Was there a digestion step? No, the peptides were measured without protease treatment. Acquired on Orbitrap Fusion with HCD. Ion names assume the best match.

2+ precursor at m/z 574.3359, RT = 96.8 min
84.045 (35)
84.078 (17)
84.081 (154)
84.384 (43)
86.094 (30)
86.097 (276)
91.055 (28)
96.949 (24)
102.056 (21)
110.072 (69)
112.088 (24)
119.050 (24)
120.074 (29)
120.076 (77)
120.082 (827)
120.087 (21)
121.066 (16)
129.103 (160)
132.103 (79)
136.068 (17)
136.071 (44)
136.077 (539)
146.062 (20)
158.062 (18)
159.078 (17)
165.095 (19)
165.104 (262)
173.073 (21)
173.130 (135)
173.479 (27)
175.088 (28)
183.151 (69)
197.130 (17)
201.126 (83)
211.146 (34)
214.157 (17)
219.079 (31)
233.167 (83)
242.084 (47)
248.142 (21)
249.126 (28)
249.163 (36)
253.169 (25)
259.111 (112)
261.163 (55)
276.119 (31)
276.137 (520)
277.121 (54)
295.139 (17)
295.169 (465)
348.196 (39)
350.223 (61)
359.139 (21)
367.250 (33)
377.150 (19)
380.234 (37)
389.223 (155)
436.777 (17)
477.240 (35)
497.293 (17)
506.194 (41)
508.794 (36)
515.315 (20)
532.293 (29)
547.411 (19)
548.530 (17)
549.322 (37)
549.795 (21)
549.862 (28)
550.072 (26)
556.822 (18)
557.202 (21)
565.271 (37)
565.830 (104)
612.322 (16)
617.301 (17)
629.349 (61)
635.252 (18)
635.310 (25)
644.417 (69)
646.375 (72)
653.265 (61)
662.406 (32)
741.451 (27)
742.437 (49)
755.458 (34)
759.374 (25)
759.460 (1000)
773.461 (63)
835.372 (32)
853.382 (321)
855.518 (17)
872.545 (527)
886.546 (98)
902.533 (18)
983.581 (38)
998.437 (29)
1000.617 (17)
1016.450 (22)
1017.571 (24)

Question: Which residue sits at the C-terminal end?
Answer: It is leucine or isoleucine (L/I).

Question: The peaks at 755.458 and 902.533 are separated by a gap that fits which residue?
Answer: They sit 147.075 apart, and that matches phenylalanine (F) (residue mass 147.068).

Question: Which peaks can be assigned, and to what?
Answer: 132.103 -> y(1) +L, 549.322 -> y(4) +RFN, 662.406 -> y(5) +I, 759.460 -> y(6) +P, 380.234 -> y(6)^2+, 872.545 -> y(7) +L, 436.777 -> y(7)^2+, 276.137 -> b(2) +FQ, 389.223 -> b(3) +L, 755.458 -> b(6) +PIR, 902.533 -> b(7) +F, 508.794 -> b(8)^2+ +N, 532.293 -> y(4)-NH3, 742.437 -> y(6)-NH3, 855.518 -> y(7)-NH3, 983.581 -> y(8)-NH3, 259.111 -> b(2)-NH3, 248.142 -> a(2), 565.830 -> precursor-NH3^2+, 183.151 -> internal LP-CO, 211.146 -> internal LP, 367.250 -> internal PIR, 84.045 -> immonium Q-NH3, 86.097 -> immonium L/I, 112.088 -> immonium R-NH3, 120.082 -> immonium F

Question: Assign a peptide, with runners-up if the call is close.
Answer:
  FQLPIRFNL	confident

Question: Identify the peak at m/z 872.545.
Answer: The ion y(7) accounts for m/z 872.545: the last 7 residues (LPIRFNL), charge 1+.

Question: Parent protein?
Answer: Threonine--tRNA ligase 2, cytoplasmic (TARS3, A2RTX5), residues 644 to 652 (other genes whose proteins hold it: 1).

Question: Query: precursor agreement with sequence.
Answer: The theoretical m/z is 574.3348, which gives an error of +2.0 ppm.